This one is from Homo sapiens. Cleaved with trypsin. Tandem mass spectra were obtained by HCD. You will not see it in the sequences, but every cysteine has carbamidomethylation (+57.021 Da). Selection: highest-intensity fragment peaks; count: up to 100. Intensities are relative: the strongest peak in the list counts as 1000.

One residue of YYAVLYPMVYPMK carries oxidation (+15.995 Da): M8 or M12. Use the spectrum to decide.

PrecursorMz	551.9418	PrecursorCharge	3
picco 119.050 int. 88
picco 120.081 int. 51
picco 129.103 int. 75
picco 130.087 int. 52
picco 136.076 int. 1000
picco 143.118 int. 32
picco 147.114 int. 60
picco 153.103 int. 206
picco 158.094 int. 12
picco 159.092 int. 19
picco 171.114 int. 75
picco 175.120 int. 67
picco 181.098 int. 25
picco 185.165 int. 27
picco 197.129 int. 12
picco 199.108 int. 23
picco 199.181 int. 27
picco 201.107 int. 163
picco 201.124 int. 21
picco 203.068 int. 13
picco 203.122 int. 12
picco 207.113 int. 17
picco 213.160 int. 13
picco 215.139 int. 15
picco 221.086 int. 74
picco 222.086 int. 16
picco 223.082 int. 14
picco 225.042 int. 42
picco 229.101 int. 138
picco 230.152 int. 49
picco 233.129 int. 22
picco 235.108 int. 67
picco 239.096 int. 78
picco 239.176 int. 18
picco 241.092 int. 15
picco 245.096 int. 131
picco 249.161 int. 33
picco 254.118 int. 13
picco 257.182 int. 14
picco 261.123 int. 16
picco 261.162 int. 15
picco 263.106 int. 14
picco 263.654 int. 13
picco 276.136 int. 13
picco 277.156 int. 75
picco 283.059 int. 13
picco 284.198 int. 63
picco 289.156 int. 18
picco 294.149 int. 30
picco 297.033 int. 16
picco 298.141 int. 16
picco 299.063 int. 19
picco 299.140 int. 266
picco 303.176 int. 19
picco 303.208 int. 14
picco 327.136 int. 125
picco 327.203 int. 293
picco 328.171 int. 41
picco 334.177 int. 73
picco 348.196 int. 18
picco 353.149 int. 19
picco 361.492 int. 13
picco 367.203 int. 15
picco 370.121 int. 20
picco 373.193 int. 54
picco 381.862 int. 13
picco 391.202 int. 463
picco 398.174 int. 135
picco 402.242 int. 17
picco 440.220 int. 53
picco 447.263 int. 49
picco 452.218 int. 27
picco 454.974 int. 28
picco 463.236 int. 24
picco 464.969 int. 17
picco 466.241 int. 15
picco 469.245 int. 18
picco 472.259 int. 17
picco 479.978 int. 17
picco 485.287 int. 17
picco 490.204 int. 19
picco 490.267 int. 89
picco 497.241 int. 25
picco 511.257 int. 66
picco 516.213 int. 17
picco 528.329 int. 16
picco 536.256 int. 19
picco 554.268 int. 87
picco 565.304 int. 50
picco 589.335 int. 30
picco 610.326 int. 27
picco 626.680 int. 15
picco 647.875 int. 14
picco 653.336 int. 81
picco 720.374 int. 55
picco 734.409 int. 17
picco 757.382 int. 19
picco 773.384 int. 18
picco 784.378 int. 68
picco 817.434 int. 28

The modification is placed on M12, which gives YYAVLYPMVYPM[Oxidation]K. Fits M12, not M8: y3 at 391.202, y4 at 554.268 and y5 at 653.336.

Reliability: 99%
Interpreted peaks: y1 +K at 147.114, y2 +M[Oxidation] at 294.149, y3 +P at 391.202, y4 +Y at 554.268, y5 +V at 653.336, y6 +M at 784.378, b2 +YY at 327.136, b3 +A at 398.174, b4 +V at 497.241, b5 +L at 610.326, b6 +Y at 773.384, y1-H2O at 129.103, y1-NH3 at 130.087, y2-CH4SO at 230.152, y2-H2O at 276.136, y3-CH4SO at 327.203, y3-H2O at 373.193, y4-CH4SO at 490.267, y4-H2O at 536.256, y5-CH4SO at 589.335, y6-CH4SO at 720.374, y7-CH4SO at 817.434, a2 at 299.140, a4 at 469.245, int AV-CO at 143.118, int AV at 171.114, int VL-CO at 185.165, int PM-CO at 201.107, int YA-CO at 207.113, int VL at 213.160, int PM at 229.101, int YP-CO at 233.129, int YA at 235.108, int PM[Oxidation] at 245.096, int LY-CO at 249.161, int YP at 261.123, int LY at 277.156, int AVL at 284.198, int PMV at 328.171, int YAV at 334.177, int YAVL at 447.263, immonium Y at 136.076